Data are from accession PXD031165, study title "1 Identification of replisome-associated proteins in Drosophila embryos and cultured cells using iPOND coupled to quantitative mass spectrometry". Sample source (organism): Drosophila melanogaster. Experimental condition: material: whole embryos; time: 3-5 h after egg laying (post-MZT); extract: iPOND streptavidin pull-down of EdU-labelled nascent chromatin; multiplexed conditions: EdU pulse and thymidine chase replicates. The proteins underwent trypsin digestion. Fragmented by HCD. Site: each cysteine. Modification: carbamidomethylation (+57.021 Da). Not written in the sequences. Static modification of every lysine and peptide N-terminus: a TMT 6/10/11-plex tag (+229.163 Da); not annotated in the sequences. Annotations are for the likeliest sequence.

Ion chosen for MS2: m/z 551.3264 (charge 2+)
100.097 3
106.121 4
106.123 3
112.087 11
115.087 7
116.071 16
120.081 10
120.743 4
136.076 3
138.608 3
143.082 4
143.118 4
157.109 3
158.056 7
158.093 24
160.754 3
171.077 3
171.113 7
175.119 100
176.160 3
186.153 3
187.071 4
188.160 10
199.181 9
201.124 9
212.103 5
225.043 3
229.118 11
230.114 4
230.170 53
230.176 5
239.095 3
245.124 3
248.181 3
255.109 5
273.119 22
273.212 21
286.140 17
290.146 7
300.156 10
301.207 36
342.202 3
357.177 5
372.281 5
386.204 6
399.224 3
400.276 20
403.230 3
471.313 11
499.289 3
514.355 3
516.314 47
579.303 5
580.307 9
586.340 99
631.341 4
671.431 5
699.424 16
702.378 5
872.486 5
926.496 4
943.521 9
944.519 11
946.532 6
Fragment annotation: 175.119 -> y1; 290.146 -> y2; 403.230 -> y3; 516.314 -> y4; 631.341 -> y5; 702.378 -> y6; 301.207 -> b1; 400.276 -> b2; 471.313 -> b3; 586.340 -> b4; 699.424 -> b5; 157.109 -> y1-H2O; 158.093 -> y1-NH3; 273.119 -> y2-NH3; 386.204 -> y3-NH3; 499.289 -> y4-NH3; 273.212 -> a1; 372.281 -> a2; 671.431 -> a5; 143.118 -> internal VA-CO; 171.113 -> internal VA; 187.071 -> internal AD; 201.124 -> internal DL-CO; 229.118 -> internal DL; 286.140 -> internal VAD; 300.156 -> internal ADL; 342.202 -> internal DLL; 399.224 -> internal VADL; 112.087 -> immonium R-NH3; 230.170 -> whole tag
Proposed peptide: AVADLLDR
Estimated confidence: firm, 99%
Molecular formula: C45[13C]4H85N12[15N]O15
Monoisotopic mass: 1100.6393 Da
Error: -0.9 ppm
Matched intensity: 76%
Bonds covered: 7 of 7
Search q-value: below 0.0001
Protein's organism: Drosophila melanogaster